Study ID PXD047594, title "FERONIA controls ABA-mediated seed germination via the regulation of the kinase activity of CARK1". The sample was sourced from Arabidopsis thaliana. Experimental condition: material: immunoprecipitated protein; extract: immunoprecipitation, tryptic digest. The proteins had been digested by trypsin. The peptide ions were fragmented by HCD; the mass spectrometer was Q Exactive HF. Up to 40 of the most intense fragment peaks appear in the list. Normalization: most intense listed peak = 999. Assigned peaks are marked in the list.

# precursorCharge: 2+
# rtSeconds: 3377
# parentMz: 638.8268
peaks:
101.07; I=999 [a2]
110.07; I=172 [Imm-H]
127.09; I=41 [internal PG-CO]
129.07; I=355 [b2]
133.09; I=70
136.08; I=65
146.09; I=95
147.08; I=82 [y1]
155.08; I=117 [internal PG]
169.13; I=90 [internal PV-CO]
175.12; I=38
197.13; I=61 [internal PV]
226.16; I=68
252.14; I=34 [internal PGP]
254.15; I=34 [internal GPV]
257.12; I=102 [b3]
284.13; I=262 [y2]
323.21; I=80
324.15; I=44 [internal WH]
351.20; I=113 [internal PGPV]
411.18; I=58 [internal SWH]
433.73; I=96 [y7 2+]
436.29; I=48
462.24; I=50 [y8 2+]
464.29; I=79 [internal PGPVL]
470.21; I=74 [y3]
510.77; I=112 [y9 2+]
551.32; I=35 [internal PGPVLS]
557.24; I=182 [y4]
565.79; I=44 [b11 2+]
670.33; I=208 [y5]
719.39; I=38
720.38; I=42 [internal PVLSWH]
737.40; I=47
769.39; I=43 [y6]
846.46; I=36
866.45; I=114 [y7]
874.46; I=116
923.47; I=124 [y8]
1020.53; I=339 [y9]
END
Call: GAQPGPVLSWHQ, 0.99
Molecular formula: C58H85N17O16 | Intensity explained: 85% | Backbone bonds with an ion: 10 of 11 | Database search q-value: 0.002 | Protein: Receptor-like cytoplasmic kinase 1 (CARK1, Q9LUT0) | Organism: Arabidopsis thaliana | Precursor neutral mass: 1275.639 Da